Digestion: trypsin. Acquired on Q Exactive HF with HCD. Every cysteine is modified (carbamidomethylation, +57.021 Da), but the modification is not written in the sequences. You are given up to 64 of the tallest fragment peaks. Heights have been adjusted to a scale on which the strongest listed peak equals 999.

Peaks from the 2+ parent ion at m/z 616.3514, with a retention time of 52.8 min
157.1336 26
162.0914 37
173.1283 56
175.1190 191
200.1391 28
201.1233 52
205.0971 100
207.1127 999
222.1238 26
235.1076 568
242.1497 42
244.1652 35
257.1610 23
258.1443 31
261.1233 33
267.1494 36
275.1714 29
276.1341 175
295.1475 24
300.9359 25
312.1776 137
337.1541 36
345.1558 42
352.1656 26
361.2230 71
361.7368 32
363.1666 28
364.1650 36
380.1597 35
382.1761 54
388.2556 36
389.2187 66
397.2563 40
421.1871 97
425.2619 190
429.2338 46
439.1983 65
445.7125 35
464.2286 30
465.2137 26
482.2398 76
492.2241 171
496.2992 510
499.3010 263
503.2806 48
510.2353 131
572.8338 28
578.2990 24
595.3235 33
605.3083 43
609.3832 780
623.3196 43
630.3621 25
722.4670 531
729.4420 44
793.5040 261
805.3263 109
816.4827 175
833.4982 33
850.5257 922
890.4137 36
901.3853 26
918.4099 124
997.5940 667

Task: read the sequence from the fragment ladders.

Precursor m/z 616.3514 at 2+ works out to 1230.688 Da neutral mass.

The y ladder begins at 19.018 (water plus a proton) and is read from the C-terminus:
y1 175.1190: +156.1012 = R
y2 312.1776: +137.0586 = H
y3 425.2619: +113.0843 = L/I
y4 496.2992: +71.0373 = A
y5 609.3832: +113.0840 = L/I
y6 722.4670: +113.0838 = L/I
y7 793.5040: +71.0370 = A
y8 850.5257: +57.0217 = G
y9 997.5940: +147.0683 = F
From: last y ion; to: whole peptide (MH+); difference: 234.10 = perhaps A + Y, or F + S, or H + P (order unknown)

b ladder (N-terminus first), start = proton (1.007):
b2 235.1076: +234.1003 = perhaps A + Y, or F + S, or H + P (order unknown)
b3 382.1761: +147.0685 = F
b4 439.1983: +57.0222 = G
b5 510.2353: +71.0370 = A
b6 623.3196: +113.0843 = L/I

That gives [234.1003 Da]FGALLALHR; these steps do not settle the rest. Any L could be I.

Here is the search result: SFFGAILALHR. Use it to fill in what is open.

234.1003 = SF (calculated 234.100)
The whole peptide comes to 1230.687 Da, against 1230.688 measured.

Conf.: very strong
Fragment matches:
y_1 175.1190
y_2 312.1776
y_3 425.2619
y_4 496.2992
y_5 609.3832
y_6 722.4670
y_6++ 361.7368
y_7 793.5040
y_7++ 397.2563
y_8 850.5257
y_9 997.5940
y_9++ 499.3010
y_10++ 572.8338
b_2 235.1076
b_3 382.1761
b_4 439.1983
b_5 510.2353
b_6 623.3196
y_2-NH3 295.1475
y_8-NH3 833.4982
b_3-H2O 364.1650
b_4-H2O 421.1871
b_5-H2O 492.2241
b_6-H2O 605.3083
a_2 207.1127
a_5 482.2398
a_6 595.3235
internal FG 205.0971
internal GAI 242.1497
internal FGA 276.1341
internal FFG 352.1656
internal FGAI 389.2187